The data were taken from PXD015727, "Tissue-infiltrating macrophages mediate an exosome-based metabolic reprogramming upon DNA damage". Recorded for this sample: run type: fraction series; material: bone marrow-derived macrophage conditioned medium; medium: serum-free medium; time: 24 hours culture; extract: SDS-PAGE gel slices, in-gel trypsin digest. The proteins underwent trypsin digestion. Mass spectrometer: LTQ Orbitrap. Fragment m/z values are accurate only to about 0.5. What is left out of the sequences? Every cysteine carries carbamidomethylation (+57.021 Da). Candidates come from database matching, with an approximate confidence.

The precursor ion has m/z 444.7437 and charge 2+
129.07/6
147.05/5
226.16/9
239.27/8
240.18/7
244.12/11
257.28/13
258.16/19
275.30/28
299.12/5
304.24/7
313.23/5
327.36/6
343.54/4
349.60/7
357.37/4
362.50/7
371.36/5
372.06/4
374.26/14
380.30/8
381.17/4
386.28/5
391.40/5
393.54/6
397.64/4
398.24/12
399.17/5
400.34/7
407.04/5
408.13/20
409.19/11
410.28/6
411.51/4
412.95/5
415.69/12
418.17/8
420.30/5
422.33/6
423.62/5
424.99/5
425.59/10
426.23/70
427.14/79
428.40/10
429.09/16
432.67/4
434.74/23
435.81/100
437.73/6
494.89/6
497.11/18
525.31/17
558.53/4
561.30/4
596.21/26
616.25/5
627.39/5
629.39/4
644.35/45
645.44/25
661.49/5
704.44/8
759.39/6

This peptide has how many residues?
Peptide length = 8 residues.

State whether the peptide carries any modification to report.
No.

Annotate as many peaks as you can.
147.05 y1; 226.16 b2-18; 244.12 b2; 257.28 y2-18; 258.16 y2-17; 275.30 y2; 313.23 b3-18; 374.26 y3; 426.23 b4-18; 427.14 b4-17; 435.81 precursor-18^2; 558.53 y5; 596.21 b6-18; 627.39 y6-18; 759.39 y7

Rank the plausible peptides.
ENSIAVQK (0.99)

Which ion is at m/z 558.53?
The identity of the m/z 558.53 peak is y5: the last 5 residues (IAVQK), charge 1+.

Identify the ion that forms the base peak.
Identity of m/z 435.81: precursor-18^2 - the whole peptide after loss of water.

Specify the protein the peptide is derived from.
Guanylate-binding protein 7 (Gbp7, Q91Z40), residues 322 to 329 (shared; other genes: 1).

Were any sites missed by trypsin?
Zero.